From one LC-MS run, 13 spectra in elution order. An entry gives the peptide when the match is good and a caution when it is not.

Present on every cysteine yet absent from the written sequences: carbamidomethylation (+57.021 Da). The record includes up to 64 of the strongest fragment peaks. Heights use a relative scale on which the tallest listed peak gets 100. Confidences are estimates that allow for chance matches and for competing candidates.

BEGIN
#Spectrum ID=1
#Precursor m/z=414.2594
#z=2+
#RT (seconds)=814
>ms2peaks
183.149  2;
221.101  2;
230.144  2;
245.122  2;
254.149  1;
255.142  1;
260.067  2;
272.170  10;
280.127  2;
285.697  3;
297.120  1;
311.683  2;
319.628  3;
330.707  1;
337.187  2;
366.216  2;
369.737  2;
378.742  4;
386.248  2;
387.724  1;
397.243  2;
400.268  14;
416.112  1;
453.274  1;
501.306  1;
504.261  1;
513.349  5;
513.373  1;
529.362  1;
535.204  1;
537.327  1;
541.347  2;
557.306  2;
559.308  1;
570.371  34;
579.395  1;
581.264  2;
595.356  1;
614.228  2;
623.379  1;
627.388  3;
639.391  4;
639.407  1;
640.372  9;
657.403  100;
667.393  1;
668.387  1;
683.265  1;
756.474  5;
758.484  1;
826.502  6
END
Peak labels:
272.170	y2+
400.268	y3+
513.349	y4+
570.371	y5+
657.403	y6+
756.474	y7+
378.742	y7++
255.142	y2-NH3+
639.391	y6-H2O+
640.372	y6-NH3+
369.737	y7-H2O++
Candidate sequences:
#1 AVSGIKPR - secure

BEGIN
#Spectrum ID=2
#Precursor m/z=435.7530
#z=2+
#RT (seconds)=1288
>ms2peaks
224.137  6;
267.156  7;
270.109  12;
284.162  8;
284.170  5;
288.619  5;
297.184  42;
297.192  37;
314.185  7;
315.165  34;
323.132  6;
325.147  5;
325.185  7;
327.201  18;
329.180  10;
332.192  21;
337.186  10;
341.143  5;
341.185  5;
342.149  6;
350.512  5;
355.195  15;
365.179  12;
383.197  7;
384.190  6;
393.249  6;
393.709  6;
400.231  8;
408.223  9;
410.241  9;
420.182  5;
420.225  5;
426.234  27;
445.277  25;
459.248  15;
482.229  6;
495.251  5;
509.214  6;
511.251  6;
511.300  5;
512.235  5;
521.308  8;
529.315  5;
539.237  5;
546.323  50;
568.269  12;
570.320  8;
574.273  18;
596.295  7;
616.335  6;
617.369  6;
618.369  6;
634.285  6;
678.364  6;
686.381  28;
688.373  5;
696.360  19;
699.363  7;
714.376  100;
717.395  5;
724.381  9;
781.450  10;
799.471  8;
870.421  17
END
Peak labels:
332.192	y3+
445.277	y4+
546.323	y5+
686.381	y7+
799.471	y8+
400.231	y8++
325.185	b4+
426.234	b5+
315.165	y3-NH3+
781.450	y8-H2O+
408.223	b5-H2O+
521.308	b6-H2O+
297.192	a4+
355.195	int(LS[-18.0106]AT)
Candidate sequences:
#1 ALS[-18.0106]ATLQGK - probable

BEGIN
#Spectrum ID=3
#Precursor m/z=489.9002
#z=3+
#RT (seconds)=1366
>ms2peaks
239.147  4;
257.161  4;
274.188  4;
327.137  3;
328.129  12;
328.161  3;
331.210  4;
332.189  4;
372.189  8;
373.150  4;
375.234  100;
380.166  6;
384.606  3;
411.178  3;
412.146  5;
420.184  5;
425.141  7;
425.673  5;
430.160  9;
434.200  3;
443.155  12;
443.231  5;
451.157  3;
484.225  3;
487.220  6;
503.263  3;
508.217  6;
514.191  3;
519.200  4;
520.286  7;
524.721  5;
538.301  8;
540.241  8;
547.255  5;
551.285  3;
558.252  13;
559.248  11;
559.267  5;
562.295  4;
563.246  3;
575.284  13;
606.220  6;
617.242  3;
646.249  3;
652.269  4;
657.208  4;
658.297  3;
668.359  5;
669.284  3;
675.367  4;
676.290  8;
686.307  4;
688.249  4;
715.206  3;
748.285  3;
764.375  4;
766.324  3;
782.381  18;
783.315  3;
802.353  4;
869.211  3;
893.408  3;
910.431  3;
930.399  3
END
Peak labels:
274.188	y2+
375.234	y3+
538.301	y4+
782.381	y6+
910.431	y7+
257.161	b2+
372.189	b3+
443.231	b4+
558.252	b5+
686.307	b6+
783.315	b7+
930.399	b8+
520.286	y4-H2O+
764.375	y6-H2O+
893.408	y7-NH3+
239.147	b2-H2O+
540.241	b5-H2O+
669.284	b6-NH3+
484.225	prec-NH3+++
373.150	int(QN[-17.0265]F)
412.146	int(ADQN[-17.0265])
430.160	int(QDAD)
Candidate sequences:
#1 KQDADQN[-17.0265]FYTVR - favoured

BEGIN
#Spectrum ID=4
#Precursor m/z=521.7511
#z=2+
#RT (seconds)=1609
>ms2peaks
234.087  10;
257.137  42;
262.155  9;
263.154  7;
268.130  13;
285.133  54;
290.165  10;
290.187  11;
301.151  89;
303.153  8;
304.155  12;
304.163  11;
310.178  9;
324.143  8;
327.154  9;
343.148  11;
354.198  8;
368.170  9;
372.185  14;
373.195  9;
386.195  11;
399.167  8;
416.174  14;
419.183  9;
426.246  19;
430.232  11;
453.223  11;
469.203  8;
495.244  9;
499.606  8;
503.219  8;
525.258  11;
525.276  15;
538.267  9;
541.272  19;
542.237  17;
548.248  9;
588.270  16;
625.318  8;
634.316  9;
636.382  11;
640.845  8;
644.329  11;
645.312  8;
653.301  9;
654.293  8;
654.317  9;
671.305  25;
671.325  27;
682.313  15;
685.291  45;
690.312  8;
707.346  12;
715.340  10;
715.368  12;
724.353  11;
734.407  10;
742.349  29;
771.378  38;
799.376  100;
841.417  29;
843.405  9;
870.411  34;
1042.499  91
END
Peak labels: -
Candidate sequences: no confident match

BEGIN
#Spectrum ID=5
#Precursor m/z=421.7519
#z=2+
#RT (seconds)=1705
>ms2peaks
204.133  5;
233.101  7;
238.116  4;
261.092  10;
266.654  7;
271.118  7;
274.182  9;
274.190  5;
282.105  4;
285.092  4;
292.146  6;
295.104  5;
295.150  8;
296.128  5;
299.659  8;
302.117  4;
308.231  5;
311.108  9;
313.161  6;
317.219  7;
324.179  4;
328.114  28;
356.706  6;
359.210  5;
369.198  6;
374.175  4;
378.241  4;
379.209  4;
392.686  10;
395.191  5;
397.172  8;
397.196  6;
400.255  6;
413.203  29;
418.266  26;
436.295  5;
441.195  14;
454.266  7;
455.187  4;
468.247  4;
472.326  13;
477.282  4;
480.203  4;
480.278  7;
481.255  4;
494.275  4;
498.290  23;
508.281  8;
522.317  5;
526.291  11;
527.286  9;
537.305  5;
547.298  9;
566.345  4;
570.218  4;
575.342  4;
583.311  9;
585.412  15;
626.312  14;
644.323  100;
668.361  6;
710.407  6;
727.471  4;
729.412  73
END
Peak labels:
204.133	y2+
317.219	y3+
418.266	y4+
729.412	y7+
526.291	b5+
400.255	y4-H2O+
299.659	y6-H2O++
508.281	b5-H2O+
498.290	a5+
413.203	int(LT[-18.0106]DT)
Candidate sequences:
#1 LLT[-18.0106]DTLGK - uncertain
#2 LLTD[-18.0106]TLGK - outside chance
#3 LLTDT[-18.0106]LGK - outside chance

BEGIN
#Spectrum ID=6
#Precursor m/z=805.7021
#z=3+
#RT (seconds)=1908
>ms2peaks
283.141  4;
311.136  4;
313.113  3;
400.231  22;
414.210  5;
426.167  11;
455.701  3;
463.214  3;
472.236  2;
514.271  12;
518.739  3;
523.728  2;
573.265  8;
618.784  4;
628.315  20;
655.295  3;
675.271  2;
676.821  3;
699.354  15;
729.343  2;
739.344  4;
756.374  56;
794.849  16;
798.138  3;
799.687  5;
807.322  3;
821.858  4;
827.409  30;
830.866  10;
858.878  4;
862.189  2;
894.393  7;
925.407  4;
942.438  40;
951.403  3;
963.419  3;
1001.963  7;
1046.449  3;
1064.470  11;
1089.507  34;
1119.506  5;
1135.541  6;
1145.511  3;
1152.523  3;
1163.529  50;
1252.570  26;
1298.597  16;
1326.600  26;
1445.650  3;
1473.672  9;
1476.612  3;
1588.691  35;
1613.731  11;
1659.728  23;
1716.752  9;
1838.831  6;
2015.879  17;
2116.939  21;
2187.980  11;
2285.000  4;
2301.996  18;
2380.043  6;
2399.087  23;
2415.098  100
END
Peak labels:
400.231	y3+
514.271	y4+
628.315	y5+
699.354	y6+
756.374	y7+
827.409	y8+
414.210	y8++
942.438	y9+
1089.507	y10+
1252.570	y11+
1838.831	y16+
2301.996	y20+
963.419	b8+
1064.470	b9+
1163.529	b10+
1326.600	b11+
1473.672	b12+
1588.691	b13+
794.849	b13++
1659.728	b14+
1716.752	b15+
858.878	b15++
894.393	b16++
2015.879	b18+
739.344	y7-NH3+
925.407	y9-NH3+
463.214	y9-NH3++
2285.000	y20-NH3+
1046.449	b9-H2O+
523.728	b9-H2O++
1145.511	b10-H2O+
573.265	b10-H2O++
655.295	b11-NH3++
821.858	b14-NH3++
1135.541	a10+
1298.597	a11+
2415.098	prec+
426.167	int(YFD)
Candidate sequences:
#1 LN[+0.9840]ANYDRDTVYFDAGANNPQR - uncertain
#2 LNAN[+0.9840]YDRDTVYFDAGANNPQR - outside chance

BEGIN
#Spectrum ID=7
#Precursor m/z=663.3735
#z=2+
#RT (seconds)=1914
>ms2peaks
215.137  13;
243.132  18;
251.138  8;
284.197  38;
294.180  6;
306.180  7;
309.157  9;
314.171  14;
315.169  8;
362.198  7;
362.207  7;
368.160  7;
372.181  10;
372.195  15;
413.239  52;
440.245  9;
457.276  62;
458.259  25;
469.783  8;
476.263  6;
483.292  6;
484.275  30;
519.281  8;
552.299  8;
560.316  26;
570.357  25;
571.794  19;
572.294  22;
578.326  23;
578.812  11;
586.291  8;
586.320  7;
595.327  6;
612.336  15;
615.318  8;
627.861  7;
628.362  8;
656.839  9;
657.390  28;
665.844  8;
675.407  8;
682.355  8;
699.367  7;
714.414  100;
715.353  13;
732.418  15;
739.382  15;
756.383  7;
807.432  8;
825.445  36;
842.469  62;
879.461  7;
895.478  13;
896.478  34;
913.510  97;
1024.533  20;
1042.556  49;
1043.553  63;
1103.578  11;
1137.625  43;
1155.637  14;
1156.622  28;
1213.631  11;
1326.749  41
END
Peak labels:
457.276	y4+
570.357	y5+
657.390	y6+
714.414	y7+
842.469	y8+
913.510	y9+
1042.556	y10+
1155.637	y11+
578.326	y11++
627.861	y12++
284.197	b3+
413.239	b4+
484.275	b5+
612.336	b6+
756.383	b8+
440.245	y4-NH3+
825.445	y8-NH3+
896.478	y9-NH3+
1024.533	y10-H2O+
1137.625	y11-H2O+
215.137	int(LE-CO)
243.132	int(LE)
314.171	int(LEA)
628.362	y12++ isotope
1043.553	y10+ isotope
Candidate sequences:
#1 AVLEAQGSILT[-18.0106]NK - favoured

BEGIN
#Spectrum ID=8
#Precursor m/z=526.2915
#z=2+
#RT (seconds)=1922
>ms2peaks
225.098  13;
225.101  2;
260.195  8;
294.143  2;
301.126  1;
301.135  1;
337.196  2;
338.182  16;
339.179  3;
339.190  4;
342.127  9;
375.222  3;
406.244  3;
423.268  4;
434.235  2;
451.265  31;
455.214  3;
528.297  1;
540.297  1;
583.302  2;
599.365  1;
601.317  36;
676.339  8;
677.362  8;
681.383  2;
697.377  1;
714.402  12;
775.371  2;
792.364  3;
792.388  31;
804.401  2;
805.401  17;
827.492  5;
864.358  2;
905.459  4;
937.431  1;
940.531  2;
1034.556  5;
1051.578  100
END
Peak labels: -
Candidate sequences: unknown

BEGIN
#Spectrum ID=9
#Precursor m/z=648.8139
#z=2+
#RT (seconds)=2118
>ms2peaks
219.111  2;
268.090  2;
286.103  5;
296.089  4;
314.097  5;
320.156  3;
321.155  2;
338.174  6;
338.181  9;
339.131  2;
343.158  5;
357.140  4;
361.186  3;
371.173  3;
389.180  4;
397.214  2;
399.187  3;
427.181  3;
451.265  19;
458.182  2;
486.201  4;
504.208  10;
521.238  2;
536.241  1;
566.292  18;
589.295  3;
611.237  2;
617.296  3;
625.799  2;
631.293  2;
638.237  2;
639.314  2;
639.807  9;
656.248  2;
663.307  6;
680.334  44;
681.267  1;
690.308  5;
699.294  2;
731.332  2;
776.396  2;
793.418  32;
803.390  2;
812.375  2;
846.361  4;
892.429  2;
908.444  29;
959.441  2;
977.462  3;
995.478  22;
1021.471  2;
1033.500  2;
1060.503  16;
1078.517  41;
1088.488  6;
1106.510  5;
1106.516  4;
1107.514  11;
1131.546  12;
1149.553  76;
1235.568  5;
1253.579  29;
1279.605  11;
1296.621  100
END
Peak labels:
338.181	y2+
451.265	y3+
566.292	y4+
680.334	y5+
793.418	y6+
397.214	y6++
908.444	y7+
995.478	y8+
1078.517	y9+
1149.553	y10+
219.111	b2+
389.180	b4+
504.208	b5+
617.296	b6+
731.332	b7+
846.361	b8+
959.441	b9+
321.155	y2-NH3+
663.307	y5-NH3+
776.396	y6-NH3+
977.462	y8-H2O+
1060.503	y9-H2O+
1131.546	y10-H2O+
371.173	b4-H2O+
486.201	b5-H2O+
361.186	a4+
589.295	a6+
639.807	prec-H2O++
1296.621	prec+
268.090	int(T[-18.0106]SD-H2O)
286.103	int(T[-18.0106]SD)
343.158	int(DLN)
357.140	int(AT[-18.0106]SD)
399.187	int(T[-18.0106]SDL)
Candidate sequences:
#1 FAT[-18.0106]SDLNDLYR - probable

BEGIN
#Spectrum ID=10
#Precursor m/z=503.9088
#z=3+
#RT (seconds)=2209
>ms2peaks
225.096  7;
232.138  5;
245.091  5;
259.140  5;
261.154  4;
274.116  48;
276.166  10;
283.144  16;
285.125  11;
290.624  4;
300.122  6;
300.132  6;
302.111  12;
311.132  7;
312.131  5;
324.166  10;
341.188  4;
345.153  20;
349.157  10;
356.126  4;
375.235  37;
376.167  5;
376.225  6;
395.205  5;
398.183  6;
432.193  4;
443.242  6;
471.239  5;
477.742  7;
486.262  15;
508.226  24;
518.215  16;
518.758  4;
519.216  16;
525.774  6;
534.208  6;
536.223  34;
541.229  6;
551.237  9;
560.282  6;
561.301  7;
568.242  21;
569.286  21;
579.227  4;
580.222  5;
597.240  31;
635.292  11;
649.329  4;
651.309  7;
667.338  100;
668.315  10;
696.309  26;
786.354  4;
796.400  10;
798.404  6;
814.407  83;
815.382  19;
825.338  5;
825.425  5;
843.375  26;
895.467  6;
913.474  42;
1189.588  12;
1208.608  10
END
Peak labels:
276.166	y2+
375.235	y3+
667.338	y5+
814.407	y6+
913.474	y7+
525.774	y8++
569.286	y9++
1208.608	y10+
302.111	b3+
597.240	b6+
696.309	b7+
843.375	b8+
568.242	b10++
259.140	y2-NH3+
486.262	y4-H2O+
649.329	y5-H2O+
796.400	y6-H2O+
895.467	y7-H2O+
560.282	y9-H2O++
579.227	b6-H2O+
274.116	a3+
668.315	a7+
815.382	a8+
225.096	int(SH)
245.091	int(D[-18.0106]F)
324.166	int(SHV)
395.205	int(ASHV)
Candidate sequences:
#1 GD[-18.0106]FASHVFYEVTR - favoured
#2 GDFAS[-18.0106]HVFYEVTR - outside chance

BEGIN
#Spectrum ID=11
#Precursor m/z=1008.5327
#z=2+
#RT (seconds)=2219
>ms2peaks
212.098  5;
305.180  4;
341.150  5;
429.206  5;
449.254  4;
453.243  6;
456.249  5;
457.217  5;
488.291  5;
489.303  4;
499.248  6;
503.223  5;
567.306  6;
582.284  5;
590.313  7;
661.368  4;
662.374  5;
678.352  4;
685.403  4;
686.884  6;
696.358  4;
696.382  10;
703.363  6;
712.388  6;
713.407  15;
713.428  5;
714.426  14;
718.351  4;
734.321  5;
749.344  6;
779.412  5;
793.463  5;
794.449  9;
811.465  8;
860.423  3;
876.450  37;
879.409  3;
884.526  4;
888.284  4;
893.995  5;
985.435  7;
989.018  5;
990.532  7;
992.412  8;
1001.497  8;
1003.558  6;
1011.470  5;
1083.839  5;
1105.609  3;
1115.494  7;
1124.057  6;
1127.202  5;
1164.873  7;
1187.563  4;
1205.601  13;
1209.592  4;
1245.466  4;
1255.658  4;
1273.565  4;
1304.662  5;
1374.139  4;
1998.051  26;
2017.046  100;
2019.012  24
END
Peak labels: -
Candidate sequences: no reliable match

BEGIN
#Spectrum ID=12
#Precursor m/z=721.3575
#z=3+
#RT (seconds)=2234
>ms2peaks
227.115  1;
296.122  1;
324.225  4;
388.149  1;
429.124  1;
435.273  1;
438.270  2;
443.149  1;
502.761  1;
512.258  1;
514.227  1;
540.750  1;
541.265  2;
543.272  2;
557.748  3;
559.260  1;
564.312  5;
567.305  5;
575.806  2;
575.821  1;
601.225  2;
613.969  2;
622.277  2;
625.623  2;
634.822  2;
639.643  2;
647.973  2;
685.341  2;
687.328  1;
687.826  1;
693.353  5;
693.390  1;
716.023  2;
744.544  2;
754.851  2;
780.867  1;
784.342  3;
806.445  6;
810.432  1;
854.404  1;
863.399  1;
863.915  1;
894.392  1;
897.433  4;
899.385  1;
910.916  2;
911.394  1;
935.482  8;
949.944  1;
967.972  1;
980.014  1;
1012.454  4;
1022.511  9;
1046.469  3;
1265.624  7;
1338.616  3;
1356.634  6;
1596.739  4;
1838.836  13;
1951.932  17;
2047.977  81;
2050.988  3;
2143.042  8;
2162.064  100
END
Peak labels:
435.273	y3+
564.312	y4+
693.353	y5+
806.445	y6+
935.482	y7+
1022.511	y8+
575.806	y9++
1265.624	y10+
754.851	y12++
1838.836	y15+
1951.932	y16+
324.225	b3+
438.270	b4+
567.305	b5+
897.433	b8+
1012.454	b9+
1356.634	b12+
502.761	y8-H2O++
854.404	y14-NH3++
910.916	y15-H2O++
911.394	y15-NH3++
1338.616	b12-H2O+
2162.064	prec+
Candidate sequences:
#1 IPLNESQDDKSQ[+0.9840]IEEFIR - secure

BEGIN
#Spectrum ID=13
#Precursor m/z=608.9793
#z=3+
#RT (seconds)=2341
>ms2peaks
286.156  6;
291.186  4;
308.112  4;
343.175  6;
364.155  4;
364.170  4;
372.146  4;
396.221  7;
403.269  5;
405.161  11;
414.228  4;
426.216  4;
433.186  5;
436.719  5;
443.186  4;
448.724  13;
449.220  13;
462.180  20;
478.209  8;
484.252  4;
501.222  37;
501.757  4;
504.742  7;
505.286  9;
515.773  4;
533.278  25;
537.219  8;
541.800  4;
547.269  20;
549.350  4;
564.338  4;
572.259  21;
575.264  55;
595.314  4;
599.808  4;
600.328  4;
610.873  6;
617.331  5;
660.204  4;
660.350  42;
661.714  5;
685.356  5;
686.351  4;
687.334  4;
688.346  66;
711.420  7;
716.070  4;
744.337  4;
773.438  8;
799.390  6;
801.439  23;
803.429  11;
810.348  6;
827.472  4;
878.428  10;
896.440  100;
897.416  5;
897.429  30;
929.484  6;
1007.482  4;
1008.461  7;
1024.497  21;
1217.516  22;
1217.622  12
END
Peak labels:
364.170	y3+
501.222	y4+
572.259	y5+
685.356	y6+
343.175	y6++
799.390	y7+
896.440	y8+
448.724	y8++
1024.497	y9+
405.161	b3+
462.180	b4+
575.264	b5+
688.346	b6+
801.439	b7+
929.484	b8+
1007.482	y9-NH3+
617.331	y11-NH3++
547.269	a5+
660.350	a6+
773.438	a7+
396.221	int(PNLA)
478.209	int(CFGL)
Candidate sequences:
#1 PCFGLLLQPNLAHGCK - secure

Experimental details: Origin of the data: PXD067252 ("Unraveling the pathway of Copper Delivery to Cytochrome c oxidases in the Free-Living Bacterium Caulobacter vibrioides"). Sampled organism(s): Caulobacter vibrioides NA1000. Proteins were proteolysed with trypsin. MS used: timsTOF Pro.